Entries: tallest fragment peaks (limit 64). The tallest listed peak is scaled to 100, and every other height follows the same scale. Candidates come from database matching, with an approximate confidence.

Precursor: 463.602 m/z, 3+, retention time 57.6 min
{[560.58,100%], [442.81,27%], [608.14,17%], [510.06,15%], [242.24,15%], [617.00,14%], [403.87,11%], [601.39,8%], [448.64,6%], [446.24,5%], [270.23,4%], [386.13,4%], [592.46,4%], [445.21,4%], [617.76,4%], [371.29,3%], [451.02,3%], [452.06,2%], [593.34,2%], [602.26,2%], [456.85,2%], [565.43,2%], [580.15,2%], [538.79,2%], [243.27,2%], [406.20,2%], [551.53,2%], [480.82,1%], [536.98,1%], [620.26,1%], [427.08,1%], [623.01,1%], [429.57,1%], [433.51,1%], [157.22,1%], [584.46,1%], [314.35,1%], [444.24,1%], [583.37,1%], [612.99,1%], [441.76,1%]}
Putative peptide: (+57.02)-VLTPDLYNKLR
Confidence in the match: fairly high
Other possibilities: none
Molecular formula: C63H105N17O18
Calculated mass: 1387.7823 Da
Bonds covered: 4 of 10
Taxon: Mus musculus
Residues whose order the peaks leave open: P4-D5, L6-R11
Assigned peaks: y9++ at 560.58, b10++ or y10-H2O++ at 608.14, y8++ at 510.06, a2 at 242.24, y10++ at 617.00, y6++ at 403.87, b3 at 371.29

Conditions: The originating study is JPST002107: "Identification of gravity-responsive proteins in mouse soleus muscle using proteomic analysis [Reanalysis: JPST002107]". The sample comes from Mus musculus. Digestion protease: trypsin. The instrument in this experiment was LTQ Orbitrap Elite. Fragment tolerance: 0.5 m/z.